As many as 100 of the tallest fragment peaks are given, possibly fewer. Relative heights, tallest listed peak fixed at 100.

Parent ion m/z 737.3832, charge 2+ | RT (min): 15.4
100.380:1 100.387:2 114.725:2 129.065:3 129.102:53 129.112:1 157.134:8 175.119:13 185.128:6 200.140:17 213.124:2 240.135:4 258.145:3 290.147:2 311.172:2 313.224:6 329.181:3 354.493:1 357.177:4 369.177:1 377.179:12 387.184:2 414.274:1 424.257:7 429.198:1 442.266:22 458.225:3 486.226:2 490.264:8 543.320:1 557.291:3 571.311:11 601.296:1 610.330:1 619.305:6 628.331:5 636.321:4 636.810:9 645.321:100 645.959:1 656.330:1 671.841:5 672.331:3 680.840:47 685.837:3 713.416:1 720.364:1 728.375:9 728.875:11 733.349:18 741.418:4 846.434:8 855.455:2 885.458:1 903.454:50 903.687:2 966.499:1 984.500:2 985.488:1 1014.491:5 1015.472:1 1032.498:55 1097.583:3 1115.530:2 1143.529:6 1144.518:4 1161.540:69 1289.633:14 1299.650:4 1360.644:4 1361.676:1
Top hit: IAKEEGLNEISDR
Assignment confidence: almost certain, 99%
Monoisotopic mass: 1472.7471 Da; Mass error: +3.2 ppm; Bonds covered: 12 of 12; Organism: Methanococcus maripaludis; Measured neutral mass: 1472.752 Da
Identified fragments: {"129.112": "imm R", "157.134": "a2", "175.119": "y1", "185.128": "b2", "200.140": "int. AK", "240.135": "int. KE-H2O", "258.145": "int. KE", "290.147": "y2", "311.172": "int. AKE-H2O", "313.224": "b3", "329.181": "int. AKE", "357.177": "int. LNE", "377.179": "y3", "414.274": "a4", "424.257": "b4-H2O", "429.198": "int. EEGL", "442.266": "b4", "458.225": "int. AKEE", "490.264": "y4", "571.311": "b5", "601.296": "y5-H2O", "619.305": "y5", "628.331": "b6", "636.321": "y11-H2O^2", "636.810": "y11-NH3^2", "645.321": "y11^2", "671.841": "y12-H2O^2", "672.331": "y12-NH3^2", "680.840": "y12^2", "713.416": "a7", "728.375": "prec-H2O^2", "728.875": "prec-NH3^2", "733.349": "y6", "741.418": "b7", "846.434": "y7", "855.455": "b8", "903.454": "y8", "966.499": "b9-H2O", "984.500": "b9", "1014.491": "y9-H2O", "1015.472": "y9-NH3", "1032.498": "y9", "1097.583": "b10", "1143.529": "y10-H2O", "1144.518": "y10-NH3", "1161.540": "y10", "1289.633": "y11", "1299.650": "b12"}

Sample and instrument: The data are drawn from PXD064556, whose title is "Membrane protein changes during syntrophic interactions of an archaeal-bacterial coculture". The study covers Nitratidesulfovibrio vulgaris str. Hildenborough and Methanococcus maripaludis S2. The proteins had been digested by trypsin. Spectra from Orbitrap Exploris 480, fragmentation method HCD.